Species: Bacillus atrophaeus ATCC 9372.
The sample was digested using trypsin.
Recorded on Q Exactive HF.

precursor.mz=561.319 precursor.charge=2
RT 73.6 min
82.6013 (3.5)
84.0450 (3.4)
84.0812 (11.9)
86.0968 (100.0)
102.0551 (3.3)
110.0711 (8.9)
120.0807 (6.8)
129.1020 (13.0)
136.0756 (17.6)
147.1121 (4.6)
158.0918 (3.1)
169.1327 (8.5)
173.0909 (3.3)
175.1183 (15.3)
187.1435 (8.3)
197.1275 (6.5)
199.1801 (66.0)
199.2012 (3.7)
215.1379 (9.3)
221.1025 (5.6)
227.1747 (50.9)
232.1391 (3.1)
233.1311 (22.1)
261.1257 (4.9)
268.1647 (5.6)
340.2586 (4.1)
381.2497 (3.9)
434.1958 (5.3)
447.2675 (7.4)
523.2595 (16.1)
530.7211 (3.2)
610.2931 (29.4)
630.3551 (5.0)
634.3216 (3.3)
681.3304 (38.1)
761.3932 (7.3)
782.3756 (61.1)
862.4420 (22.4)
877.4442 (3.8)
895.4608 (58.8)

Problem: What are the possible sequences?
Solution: LIITASGGSFR (high)

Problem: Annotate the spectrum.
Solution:
* 86.0968 = imm. L/I
* 199.1801 = a2
* 782.3756 = y8
* 895.4608 = y9
* 227.1747 = b2
* 681.3304 = y7
* 610.2931 = y6
* 523.2595 = y5
* 175.1183 = y1
* 215.1379 = int(IT)
* 187.1435 = int(IT-CO)
* 120.0807 = imm. F
* 197.1275 = int(IT-H2O)
* 340.2586 = b3
* 877.4442 = y9-H2O
* 173.0909 = int(TA)
* 158.0918 = y1-NH3

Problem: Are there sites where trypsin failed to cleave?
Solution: No missed cleavages.

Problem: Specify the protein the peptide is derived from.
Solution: 1-deoxy-D-xylulose 5-phosphate reductoisomerase (dxr, A0ABM5LWK5), residues 169 to 179.